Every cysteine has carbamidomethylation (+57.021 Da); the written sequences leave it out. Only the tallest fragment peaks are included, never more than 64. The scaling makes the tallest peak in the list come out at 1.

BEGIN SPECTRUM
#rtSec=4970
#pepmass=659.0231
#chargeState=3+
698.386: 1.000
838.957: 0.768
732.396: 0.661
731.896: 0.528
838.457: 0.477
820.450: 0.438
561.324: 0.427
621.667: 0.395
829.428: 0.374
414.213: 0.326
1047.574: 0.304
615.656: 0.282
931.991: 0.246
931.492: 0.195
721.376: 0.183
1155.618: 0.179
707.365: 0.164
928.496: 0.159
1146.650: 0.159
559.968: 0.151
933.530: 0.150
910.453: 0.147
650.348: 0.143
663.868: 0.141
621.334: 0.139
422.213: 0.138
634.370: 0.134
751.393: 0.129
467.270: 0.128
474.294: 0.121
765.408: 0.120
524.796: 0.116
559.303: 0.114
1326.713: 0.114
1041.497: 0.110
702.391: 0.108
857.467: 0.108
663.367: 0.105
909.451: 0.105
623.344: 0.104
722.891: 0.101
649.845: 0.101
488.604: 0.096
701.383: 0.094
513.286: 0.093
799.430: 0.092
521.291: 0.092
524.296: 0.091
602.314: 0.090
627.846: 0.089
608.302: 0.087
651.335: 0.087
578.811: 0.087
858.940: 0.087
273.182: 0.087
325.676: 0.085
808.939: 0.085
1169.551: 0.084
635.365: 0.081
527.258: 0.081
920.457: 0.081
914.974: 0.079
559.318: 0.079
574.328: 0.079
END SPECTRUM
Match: IWNVHAVLNVMHSLVDK
Match confidence: almost certain
Modifications: none
Calculated mass: 1974.0509 Da
Mass error: -1.8 ppm
Matched intensity: 72%
Bonds covered: 15 of 16
Measured neutral mass: 1974.047 Da
Explained peaks:
- y(6), 698.386
- y(15)^2 13C, 838.957
- y(13)^2 13C, 732.396
- y(13)^2, 731.896
- y(15)^2, 838.457
- b(7), 820.450
- y(5), 561.324
- y(7), 829.428
- b(3), 414.213
- b(9), 1047.574
- y(16)^2 13C, 931.991
- y(16)^2, 931.492
- b(6), 721.376
- y(10), 1155.618
- y(8), 928.496
- b(10), 1146.650
- b(8), 933.530
- b(5), 650.348
- y(12)^2 13C, 663.868
- y(16)^3, 621.334
- NVHA internal, 422.213
- b(13)^2, 751.393
- b(8)^2, 467.270
- y(4), 474.294
- b(9)^2 13C, 524.796
- y(15)^3, 559.303
- b(15)^2, 857.467
- y(12)^2, 663.367
- y(13)-18^2, 722.891
- b(4), 513.286
- b(14)-17^2, 799.430
- y(14)^3, 521.291
- b(9)^2, 524.296
- y(11)^2, 627.846
- b(5)^2, 325.676
- b(16)^2, 914.974

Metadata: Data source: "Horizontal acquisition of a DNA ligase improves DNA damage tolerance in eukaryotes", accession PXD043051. This one is from Adineta vaga. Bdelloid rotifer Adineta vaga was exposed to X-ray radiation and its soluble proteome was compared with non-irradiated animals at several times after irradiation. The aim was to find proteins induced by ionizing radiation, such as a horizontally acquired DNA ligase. The sample: material: whole animal soluble protein extract. The peptides result from digestion with trypsin. Data were collected on timsTOF Pro.